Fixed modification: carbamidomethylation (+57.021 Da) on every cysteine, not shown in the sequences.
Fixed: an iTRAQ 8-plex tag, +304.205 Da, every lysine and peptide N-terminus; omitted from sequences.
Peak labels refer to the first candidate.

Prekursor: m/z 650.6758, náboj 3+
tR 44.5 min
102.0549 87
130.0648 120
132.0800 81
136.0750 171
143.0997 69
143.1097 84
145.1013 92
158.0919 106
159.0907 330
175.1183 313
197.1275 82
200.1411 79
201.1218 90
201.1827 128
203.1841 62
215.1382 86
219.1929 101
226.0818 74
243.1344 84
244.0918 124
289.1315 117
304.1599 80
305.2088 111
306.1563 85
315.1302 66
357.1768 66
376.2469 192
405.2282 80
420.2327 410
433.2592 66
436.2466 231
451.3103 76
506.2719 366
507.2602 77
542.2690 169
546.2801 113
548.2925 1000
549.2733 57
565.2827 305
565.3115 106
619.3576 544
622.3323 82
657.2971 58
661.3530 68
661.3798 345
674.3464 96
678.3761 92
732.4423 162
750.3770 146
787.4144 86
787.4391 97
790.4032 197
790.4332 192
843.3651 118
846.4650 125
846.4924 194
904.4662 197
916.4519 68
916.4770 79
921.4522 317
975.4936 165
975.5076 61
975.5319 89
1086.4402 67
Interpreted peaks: 548.29 [b(3)], 619.36 [y(5)], 506.27 [y(4)], 661.38 [b(4)], 175.12 [y(1)], 904.47 [b(6)], 846.49 [y(7)], 790.43 [b(5)], 376.25 [b(1)], 732.44 [y(6)], 750.38 [y(13)-18^2+], 244.09 [int EN], 289.13 [y(2)-17], 158.09 [y(1)-17], 201.12 [int TV], 975.53 [y(8)], 102.05 [Imm-E], 215.14 [int LT], 306.16 [y(2)], 243.13 [int IE], 197.13 [int LT-18], 405.23 [y(3)], 226.08 [int EN-18], 357.18 [int IEN], 315.13 [int ENA], 975.51 [b(7)]
Candidates: {"AGDIENAENILTVMR": "99%"}
Backbone bonds with an ion: 13 of 14
Precursor neutral mass: 1949.006 Da
Order not shown by the fragments: G2-D3

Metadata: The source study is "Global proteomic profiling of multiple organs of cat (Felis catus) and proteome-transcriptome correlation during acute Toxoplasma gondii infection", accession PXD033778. The origin of the sample is Felis catus. Enzyme used for proteolysis: trypsin. The spectra were recorded on TripleTOF 5600.